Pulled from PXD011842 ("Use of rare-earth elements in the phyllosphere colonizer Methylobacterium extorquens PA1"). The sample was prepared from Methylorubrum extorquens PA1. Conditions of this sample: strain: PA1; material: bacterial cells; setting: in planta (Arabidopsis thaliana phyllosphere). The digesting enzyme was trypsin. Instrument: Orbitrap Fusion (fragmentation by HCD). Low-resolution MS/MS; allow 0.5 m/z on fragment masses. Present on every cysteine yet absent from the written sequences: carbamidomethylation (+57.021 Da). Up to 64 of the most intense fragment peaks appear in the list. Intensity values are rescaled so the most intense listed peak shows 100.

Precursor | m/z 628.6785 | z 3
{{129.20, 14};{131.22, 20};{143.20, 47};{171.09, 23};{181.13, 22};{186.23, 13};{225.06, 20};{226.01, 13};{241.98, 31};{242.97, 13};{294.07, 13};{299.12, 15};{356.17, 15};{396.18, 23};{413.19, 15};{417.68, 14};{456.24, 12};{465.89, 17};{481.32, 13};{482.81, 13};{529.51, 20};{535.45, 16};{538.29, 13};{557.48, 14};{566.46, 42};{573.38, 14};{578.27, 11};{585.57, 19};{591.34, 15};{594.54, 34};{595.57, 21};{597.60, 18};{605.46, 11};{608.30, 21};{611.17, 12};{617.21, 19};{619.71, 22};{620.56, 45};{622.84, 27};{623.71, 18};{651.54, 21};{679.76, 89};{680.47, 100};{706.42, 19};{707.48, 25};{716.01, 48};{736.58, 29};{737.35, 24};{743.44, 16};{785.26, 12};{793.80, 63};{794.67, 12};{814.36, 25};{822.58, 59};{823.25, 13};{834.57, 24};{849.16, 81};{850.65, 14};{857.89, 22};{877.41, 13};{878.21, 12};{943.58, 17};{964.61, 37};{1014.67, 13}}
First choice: AVQNIGLLQLKDEEASR (prob. 99%)
Modifications: none
Formula: C80H138N24O28
Monoisotopic mass: 1883.0112 Da
Explained intensity: 32%
Bond coverage: 10 of 16
Protein's organism: Methylorubrum extorquens
Observed mass: 1883.014 Da
Peak identities:
| m/z | ion |
|---|---|
| 591.34 | y5+ |
| 706.42 | y6+ |
| 834.57 | y7+ |
| 538.29 | y9++ |
| 594.54 | y10++ |
| 651.54 | y11++ |
| 679.76 | y12++ |
| 736.58 | y13++ |
| 793.80 | y14++ |
| 857.89 | y15++ |
| 171.09 | b2+ |
| 299.12 | b3+ |
| 413.19 | b4+ |
| 143.20 | a2+ |
| 396.18 | b4-NH3+ or b8-H2O++ |
| 529.51 | y14+++ or y9-H2O++ |
| 622.84 | prec-H2O+++ |